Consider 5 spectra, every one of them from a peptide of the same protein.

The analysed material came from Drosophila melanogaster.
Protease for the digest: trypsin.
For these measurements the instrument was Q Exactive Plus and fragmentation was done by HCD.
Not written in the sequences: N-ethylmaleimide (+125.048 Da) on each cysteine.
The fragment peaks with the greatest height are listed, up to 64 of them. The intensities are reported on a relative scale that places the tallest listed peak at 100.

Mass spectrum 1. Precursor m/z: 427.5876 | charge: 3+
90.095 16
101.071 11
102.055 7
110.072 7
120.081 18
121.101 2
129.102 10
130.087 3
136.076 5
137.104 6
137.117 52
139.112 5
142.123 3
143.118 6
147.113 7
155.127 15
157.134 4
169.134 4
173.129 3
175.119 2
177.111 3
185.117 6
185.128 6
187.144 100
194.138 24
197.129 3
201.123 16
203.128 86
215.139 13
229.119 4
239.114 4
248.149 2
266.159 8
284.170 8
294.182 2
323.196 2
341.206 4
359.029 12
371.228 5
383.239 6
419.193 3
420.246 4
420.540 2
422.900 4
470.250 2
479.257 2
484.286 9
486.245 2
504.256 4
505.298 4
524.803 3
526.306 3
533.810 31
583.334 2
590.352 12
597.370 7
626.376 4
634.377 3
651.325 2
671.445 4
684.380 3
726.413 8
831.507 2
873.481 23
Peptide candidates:
1) TLGK(+8)FELTVEK(+8) (almost certain, 99%)
Interpreted peaks:
  155.13 y1 +K(+8)
  284.17 y2 +E
  383.24 y3 +V
  484.29 y4 +T
  597.37 y5 +L
  726.41 y6 +E
  873.48 y7 +F
  505.30 y8++ +K(+8)
  533.81 y9++ +G
  590.35 y10++ +L
  215.14 b2 +TL
  684.38 b6
  137.12 y1-H2O
  266.16 y2-H2O
  524.80 y9-H2O++
  197.13 b2-H2O
  187.14 a2
  173.13 internal-TV-CO
  194.14 internal-GK(+8)
  201.12 internal-TV
  229.12 internal-VE
  341.21 internal-GK(+8)F
  470.25 internal-GK(+8)FE
  102.06 immonium E
  120.08 immonium F

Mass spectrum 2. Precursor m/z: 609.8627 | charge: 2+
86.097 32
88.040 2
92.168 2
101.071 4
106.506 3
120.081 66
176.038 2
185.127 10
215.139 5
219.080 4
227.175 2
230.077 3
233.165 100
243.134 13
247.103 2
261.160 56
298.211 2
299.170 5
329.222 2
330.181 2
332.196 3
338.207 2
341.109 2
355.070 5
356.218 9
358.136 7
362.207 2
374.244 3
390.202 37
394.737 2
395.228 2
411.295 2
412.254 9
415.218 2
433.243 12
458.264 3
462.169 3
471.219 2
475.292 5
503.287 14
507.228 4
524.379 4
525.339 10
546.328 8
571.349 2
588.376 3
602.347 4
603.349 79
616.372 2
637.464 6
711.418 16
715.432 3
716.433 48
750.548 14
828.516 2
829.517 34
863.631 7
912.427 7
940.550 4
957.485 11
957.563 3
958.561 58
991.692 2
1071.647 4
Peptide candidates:
1) FLELLGITFR(+10) (almost certain, 99%)
Interpreted peaks:
  185.13 y1 +R(+10)
  332.20 y2 +F
  433.24 y3 +T
  546.33 y4 +I
  603.35 y5 +G
  716.43 y6 +L
  829.52 y7 +L
  958.56 y8 +E
  1071.65 y9 +L
  261.16 b2 +FL
  390.20 b3 +E
  503.29 b4 +L
  616.37 b5 +L
  940.55 y8-H2O
  233.17 a2
  362.21 a3
  475.29 a4
  588.38 a5
  215.14 internal-IT
  227.18 internal-LL
  243.13 internal-LE
  338.21 internal-LEL-H2O
  356.22 internal-LEL
  86.10 immonium L/I
  120.08 immonium F

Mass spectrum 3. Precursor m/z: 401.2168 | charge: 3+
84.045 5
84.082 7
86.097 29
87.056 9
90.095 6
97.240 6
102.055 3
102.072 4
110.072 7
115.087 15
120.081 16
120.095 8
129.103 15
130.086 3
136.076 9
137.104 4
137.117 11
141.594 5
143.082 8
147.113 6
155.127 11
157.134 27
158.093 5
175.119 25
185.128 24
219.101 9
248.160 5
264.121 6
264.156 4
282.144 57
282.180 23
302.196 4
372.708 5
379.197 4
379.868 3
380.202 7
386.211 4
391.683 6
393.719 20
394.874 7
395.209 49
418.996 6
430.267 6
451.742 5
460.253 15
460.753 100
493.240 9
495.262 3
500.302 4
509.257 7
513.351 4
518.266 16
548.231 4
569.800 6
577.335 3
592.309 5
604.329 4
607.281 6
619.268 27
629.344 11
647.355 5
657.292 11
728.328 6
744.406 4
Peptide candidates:
1) R(+10)DPNNFR(+10)PR(+10) (almost certain, 99%)
Interpreted peaks:
  185.13 y1 +R(+10)
  282.18 y2 +P
  141.59 y2++
  460.75 y7++
  518.27 y8++ +D
  282.14 b2 +R(+10)D
  379.20 b3 +P
  493.24 b4 +N
  607.28 b5 +N
  509.26 b8++ +FR(+10)P
  395.21 precursor-H2O+++
  87.06 immonium N
  120.08 immonium F

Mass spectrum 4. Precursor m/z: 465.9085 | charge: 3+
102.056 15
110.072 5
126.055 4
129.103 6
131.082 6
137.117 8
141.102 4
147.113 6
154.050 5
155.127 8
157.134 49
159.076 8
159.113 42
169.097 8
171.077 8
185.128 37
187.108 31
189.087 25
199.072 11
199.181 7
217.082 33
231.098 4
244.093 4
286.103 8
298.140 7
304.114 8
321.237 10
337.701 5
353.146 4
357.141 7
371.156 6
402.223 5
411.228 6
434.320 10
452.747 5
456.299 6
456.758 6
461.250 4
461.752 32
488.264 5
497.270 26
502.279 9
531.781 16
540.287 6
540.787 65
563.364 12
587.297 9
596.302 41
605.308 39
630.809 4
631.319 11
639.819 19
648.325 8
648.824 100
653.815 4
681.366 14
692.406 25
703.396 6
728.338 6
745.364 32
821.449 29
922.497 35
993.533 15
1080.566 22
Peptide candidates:
1) VSESATEEEIK(+8)R(+10) (almost certain, 99%)
Interpreted peaks:
  185.13 y1 +R(+10)
  321.24 y2 +K(+8)
  434.32 y3 +I
  563.36 y4 +E
  692.41 y5 +E
  821.45 y6 +E
  411.23 y6++
  922.50 y7 +T
  461.75 y7++
  993.53 y8 +A
  497.27 y8++
  1080.57 y9 +S
  540.79 y9++
  605.31 y10++ +E
  648.82 y11++ +S
  187.11 b2 +VS
  337.70 y5-H2O++
  402.22 y6-H2O++
  452.75 y7-H2O++
  488.26 y8-H2O++
  531.78 y9-H2O++
  596.30 y10-H2O++
  639.82 y11-H2O++
  169.10 b2-H2O
  298.14 b3-H2O
  159.11 a2
  131.08 internal-SA-CO
  159.08 internal-SA
  189.09 internal-SE-CO
  199.07 internal-SE-H2O
  217.08 internal-SE
  231.10 internal-TE
  286.10 internal-SES-H2O
  304.11 internal-SES
  102.06 immonium E

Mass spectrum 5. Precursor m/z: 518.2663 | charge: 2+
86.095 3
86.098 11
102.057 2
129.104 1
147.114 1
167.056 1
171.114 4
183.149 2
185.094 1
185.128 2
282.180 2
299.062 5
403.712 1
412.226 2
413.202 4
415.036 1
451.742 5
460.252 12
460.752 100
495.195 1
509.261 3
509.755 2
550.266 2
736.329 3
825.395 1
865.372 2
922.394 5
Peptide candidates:
1) DPNNFR(+10)PR(+10) (highly likely, 90%)
Interpreted peaks:
  185.13 y1 +R(+10)
  282.18 y2 +P
  412.23 y6++
  460.75 y7++ +P
  403.71 y6-NH3++
  736.33 b6-H2O
  185.09 a2
  509.26 precursor-H2O++
  509.76 precursor-NH3++

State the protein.
Protein Pixie (pix, Q9VSS1).

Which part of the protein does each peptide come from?
VSESATEEEIKR (341-352), TLGKFELTVEK (364-374), FLELLGITFR (566-575), RDPNNFRPR (576-584), DPNNFRPR (577-584).

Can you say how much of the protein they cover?
42 of its 611 residues (7%).